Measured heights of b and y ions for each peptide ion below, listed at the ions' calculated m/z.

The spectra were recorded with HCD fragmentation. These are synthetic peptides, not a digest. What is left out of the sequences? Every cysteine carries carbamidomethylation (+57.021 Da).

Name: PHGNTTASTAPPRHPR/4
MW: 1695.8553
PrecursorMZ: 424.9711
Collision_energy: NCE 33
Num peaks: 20
175.1190 90 y1
203.5953 20 b4(2+)
235.1190 210 b2
253.8173 20 y6(3+)
272.1717 110 y2
292.1404 50 b3
331.6959 50 y5(2+)
380.2223 400 y6(2+)
406.1833 120 b4
409.2306 60 y3
415.7408 310 y7(2+)
466.2647 310 y8(2+)
507.2310 100 b5
509.7807 999 y9(2+)
545.2993 889 y10(2+)
595.8231 40 y11(2+)
608.2787 40 b6
646.3469 40 y12(2+)
662.3845 30 y5
759.4373 50 y6

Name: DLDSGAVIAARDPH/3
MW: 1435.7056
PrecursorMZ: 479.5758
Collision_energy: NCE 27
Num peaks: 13
156.0768 170 y1
229.1183 400 b2
253.1295 999 y2
344.1452 110 b3
390.2116 50 y7(2+)
439.7458 50 y8(2+)
503.7751 120 y10(2+)
547.2911 230 y11(2+)
595.2947 100 y5
604.8046 689 y12(2+)
666.3318 320 y6
779.4158 280 y7
878.4843 90 y8

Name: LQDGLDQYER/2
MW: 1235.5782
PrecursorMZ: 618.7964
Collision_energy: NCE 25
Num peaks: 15
175.1190 90 y1
242.1499 859 b2
304.1616 70 y2
357.1768 190 b3
414.1983 50 b4
467.2249 110 y3
527.2824 40 b5
562.2543 250 y9(2+)
595.2834 160 y4
642.3093 30 b6
710.3104 260 y5
823.3945 50 y6
880.4159 240 y7
995.4429 999 y8
1123.5015 30 y9

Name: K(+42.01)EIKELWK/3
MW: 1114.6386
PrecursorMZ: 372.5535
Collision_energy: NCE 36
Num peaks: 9
147.1128 829 y1
300.1554 869 b2
333.1921 999 y2
352.2105 40 y5(2+)
413.2395 290 b3
446.2762 310 y3
575.3188 420 y4
670.3770 120 b5
703.4138 310 y5

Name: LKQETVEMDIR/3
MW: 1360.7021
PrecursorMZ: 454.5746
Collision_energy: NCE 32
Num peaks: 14
175.1190 190 y1
242.1863 50 b2
267.6389 20 y4(2+)
288.2030 999 y2
300.6712 40 b5(2+)
370.2449 40 b3
403.2299 260 y3
499.2875 30 b4
534.2704 290 y4
600.3351 110 b5
624.8163 20 y10(2+)
663.3130 579 y5
699.4036 30 b6
762.3815 80 y6

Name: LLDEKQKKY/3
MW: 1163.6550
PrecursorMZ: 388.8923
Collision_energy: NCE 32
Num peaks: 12
182.0812 490 y1
227.1754 170 b2
310.1761 539 y2
347.7159 180 y5(2+)
412.2372 649 y6(2+)
438.2711 300 y3
469.7507 999 y7(2+)
526.2928 899 y8(2+)
566.3297 210 y4
694.4246 400 y5
823.4672 240 y6
938.4942 420 y7

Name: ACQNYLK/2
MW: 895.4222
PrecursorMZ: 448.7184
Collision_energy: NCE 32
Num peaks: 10
147.1128 999 y1
232.0750 529 b2
260.1969 380 y2
413.1998 470 y6(2+)
423.2602 310 y3
474.1765 80 b4
537.3031 509 y4
637.2399 110 b5
665.3617 989 y5
825.3923 460 y6

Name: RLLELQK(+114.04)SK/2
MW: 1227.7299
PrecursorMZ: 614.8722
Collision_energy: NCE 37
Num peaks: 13
147.1128 280 y1
234.1448 629 y2
383.2765 80 b3
476.2827 330 y3
498.3035 70 b7(2+)
512.3191 470 b4
604.3413 80 y4
625.4032 370 b5
717.4254 110 y5
753.4617 999 b6
959.5520 100 y7
995.5997 270 b7
1082.6317 100 b8